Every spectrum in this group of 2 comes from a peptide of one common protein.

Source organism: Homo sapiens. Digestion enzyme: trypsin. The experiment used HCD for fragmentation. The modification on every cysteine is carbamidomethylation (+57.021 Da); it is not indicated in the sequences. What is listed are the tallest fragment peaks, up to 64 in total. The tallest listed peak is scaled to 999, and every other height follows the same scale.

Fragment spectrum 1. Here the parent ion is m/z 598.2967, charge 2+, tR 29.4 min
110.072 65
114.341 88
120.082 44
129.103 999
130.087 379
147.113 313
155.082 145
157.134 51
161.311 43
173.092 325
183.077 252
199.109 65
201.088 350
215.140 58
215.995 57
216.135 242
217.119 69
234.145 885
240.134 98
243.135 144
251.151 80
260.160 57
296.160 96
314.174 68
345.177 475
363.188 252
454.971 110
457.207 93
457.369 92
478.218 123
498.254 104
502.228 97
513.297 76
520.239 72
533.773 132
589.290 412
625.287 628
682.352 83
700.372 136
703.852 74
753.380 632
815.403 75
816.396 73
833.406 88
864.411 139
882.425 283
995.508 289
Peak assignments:
y1	147.113
y2	234.145
y3	363.188
y4	478.218
y5	625.287
y6	753.380
y7	882.425
y8	995.508
y8 2+	498.254
y9 2+	533.773
b2	201.088
b3	314.174
b7	833.406
y1-H2O	129.103
y1-NH3	130.087
y2-H2O	216.135
y2-NH3	217.119
y3-H2O	345.177
y7-H2O	864.411
b2-H2O	183.077
b3-H2O	296.160
b6-H2O	700.372
b7-H2O	815.403
a2	173.092
parent-H2O 2+	589.290
internal LE-CO	215.140
internal LE	243.135
internal EKFD	520.239
imm F	120.082
Proposed peptide: Q[+0.9840]ALEKFDESK
Estimated confidence: firm

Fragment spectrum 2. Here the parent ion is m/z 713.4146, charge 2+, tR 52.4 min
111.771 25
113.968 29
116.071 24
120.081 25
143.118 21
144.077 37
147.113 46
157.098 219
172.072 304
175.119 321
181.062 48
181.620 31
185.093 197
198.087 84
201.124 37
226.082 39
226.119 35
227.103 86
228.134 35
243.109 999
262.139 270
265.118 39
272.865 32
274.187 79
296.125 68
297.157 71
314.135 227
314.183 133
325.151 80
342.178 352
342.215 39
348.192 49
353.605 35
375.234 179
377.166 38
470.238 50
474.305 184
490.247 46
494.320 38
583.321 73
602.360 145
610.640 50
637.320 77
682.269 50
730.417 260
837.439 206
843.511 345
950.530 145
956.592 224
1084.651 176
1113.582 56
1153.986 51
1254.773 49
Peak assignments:
y1	175.119
y2	274.187
y3	375.234
y4	474.305
y5	602.360
y6	730.417
y7	843.511
y8	956.592
y9	1084.651
b1	172.072
b2	243.109
b3	342.178
b4	470.238
b5	583.321
b2-NH3	226.082
b3-NH3	325.151
a1	144.077
a3	314.183
internal VT	201.124
internal VQ	228.134
Proposed peptide: [+43.0058]-QAVQILQQVTVR
Estimated confidence: firm

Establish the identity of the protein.
Endophilin-A1 (SH3GL2, Q99962).

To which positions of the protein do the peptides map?
QALEKFDESK (185-194), QAVQILQQVTVR (228-239).

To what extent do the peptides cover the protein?
They cover 6% of the protein, 22 of its 352 residues.